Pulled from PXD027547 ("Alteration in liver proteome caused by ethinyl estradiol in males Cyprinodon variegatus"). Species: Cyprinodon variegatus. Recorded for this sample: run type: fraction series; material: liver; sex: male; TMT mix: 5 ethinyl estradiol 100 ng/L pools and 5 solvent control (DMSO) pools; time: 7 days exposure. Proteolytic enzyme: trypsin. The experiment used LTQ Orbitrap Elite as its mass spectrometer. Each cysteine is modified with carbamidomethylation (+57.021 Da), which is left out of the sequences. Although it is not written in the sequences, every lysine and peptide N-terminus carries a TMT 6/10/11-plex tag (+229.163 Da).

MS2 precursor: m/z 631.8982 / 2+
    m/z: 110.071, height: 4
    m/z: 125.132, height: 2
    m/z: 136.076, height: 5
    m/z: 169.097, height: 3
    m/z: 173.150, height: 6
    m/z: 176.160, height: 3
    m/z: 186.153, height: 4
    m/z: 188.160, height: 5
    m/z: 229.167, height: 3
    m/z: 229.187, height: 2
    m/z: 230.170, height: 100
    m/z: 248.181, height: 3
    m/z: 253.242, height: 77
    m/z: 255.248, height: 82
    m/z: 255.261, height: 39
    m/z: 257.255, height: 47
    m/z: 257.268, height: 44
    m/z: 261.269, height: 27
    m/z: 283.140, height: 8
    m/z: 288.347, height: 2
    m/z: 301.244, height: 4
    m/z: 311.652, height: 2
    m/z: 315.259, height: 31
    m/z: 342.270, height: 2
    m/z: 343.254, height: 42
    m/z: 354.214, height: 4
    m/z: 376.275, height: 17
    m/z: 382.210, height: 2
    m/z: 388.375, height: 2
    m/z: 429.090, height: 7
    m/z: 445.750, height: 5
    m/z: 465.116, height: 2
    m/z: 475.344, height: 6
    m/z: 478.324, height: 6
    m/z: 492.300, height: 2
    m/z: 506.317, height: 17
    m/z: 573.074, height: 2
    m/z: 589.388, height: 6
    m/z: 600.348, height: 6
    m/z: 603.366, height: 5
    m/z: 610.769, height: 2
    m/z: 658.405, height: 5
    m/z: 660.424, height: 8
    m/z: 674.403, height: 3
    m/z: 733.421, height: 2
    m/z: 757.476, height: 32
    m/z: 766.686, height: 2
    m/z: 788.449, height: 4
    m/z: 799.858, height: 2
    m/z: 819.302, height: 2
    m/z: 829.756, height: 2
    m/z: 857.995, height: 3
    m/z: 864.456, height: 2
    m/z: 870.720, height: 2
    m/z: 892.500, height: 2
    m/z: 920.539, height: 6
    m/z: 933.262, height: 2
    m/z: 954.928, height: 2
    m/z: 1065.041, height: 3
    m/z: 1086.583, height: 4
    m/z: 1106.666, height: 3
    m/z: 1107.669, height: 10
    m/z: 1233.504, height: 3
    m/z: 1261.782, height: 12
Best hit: LYPANVK
How sure: confident, 99%
Modifications: only the fixed ones; Chemical formula: C54[13C]8H101N11[15N]2O14; Precursor mass error: +1.5 ppm; Share of listed intensity explained: 40%; Bond coverage: 6 of 6; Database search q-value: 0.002; Neutral mass: 1261.782 Da; Cleavage: one end was not made by the enzyme; Stretches of unproven order: none
Peak annotations:
* 136.076 = imm Y
* 230.170 = whole tag
* 283.140 = int PAN
* 315.259 = a1
* 343.254 = b1
* 376.275 = y1
* 382.210 = int PANV
* 475.344 = y2
* 478.324 = a2
* 506.317 = b2
* 589.388 = y3
* 603.366 = b3
* 660.424 = y4
* 674.403 = b4
* 757.476 = y5
* 788.449 = b5
* 920.539 = y6